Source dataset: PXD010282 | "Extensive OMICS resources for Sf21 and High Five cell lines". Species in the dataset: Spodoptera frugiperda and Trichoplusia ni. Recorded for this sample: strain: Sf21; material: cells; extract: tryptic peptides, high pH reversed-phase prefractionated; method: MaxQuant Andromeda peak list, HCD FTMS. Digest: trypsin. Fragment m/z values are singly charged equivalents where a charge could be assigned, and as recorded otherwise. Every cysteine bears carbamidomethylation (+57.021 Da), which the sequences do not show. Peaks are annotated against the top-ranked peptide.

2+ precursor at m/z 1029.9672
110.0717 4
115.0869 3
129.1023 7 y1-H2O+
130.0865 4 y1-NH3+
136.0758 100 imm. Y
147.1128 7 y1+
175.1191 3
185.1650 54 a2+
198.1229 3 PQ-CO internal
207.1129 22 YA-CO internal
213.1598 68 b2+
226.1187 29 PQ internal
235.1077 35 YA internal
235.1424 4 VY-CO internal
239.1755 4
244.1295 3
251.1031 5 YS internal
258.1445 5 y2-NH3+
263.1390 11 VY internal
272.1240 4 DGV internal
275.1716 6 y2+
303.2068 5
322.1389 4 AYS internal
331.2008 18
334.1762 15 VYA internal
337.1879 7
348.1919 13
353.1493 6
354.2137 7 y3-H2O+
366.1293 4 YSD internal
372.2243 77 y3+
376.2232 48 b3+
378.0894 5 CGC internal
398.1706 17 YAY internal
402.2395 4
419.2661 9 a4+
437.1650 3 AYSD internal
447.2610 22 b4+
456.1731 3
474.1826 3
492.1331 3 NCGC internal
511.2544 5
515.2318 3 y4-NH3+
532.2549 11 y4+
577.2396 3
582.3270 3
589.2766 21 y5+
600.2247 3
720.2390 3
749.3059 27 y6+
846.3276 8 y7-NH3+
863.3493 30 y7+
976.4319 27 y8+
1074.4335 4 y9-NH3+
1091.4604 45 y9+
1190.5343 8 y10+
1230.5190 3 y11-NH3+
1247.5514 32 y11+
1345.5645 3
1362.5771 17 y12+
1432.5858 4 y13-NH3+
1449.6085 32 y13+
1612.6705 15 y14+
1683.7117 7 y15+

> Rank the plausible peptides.
LVYAYSDGVDLNCGCPQK (confidence 99%)

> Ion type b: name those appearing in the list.
b2, b3 and b4.

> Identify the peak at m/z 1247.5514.
The annotation at m/z 1247.5514 is y11+, which stands for the last 11 residues (GVDLNCGCPQK), charge 1+.

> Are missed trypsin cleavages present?
Zero missed sites.

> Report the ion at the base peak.
It is imm. Y at m/z 136.0758: the immonium ion of tyrosine.